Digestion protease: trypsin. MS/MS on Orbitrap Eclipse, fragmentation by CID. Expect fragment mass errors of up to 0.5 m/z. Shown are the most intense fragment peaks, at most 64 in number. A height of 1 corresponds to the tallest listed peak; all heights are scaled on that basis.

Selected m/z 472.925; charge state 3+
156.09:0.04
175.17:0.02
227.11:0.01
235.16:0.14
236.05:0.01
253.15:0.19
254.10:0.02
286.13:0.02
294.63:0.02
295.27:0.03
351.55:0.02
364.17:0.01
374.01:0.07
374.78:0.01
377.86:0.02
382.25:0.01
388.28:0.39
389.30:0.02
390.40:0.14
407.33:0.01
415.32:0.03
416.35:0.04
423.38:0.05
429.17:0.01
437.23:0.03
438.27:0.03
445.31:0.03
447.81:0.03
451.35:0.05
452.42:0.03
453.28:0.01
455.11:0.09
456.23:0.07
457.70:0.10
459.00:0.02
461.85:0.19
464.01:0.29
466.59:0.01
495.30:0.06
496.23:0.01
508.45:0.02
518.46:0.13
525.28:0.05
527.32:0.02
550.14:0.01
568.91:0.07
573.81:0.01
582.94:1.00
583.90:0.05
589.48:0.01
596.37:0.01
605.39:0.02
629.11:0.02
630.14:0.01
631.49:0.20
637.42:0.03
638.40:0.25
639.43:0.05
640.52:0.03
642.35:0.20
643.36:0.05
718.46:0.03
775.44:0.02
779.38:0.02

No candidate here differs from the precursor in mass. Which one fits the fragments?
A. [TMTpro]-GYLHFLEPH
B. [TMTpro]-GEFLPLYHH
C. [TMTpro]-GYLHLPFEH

Select A ([TMTpro]-GYLHFLEPH). Matched b and y ions stand at 15 for A, 8 for B and 9 for C.

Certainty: 0.99
Ion assignments:
  156.09 y(1)
  253.15 y(2)
  495.30 y(4)
  642.35 y(5)
  779.38 y(6)
  390.40 y(6)++
  525.28 b(2)
  638.40 b(3)
  775.44 b(4)
  388.28 b(4)++
  461.85 b(5)++
  518.46 b(6)++
  582.94 b(7)++
  631.49 b(8)++
  235.16 y(2)-H2O
  496.23 y(4) M+1
  639.43 b(3) M+1
  643.36 y(5) M+1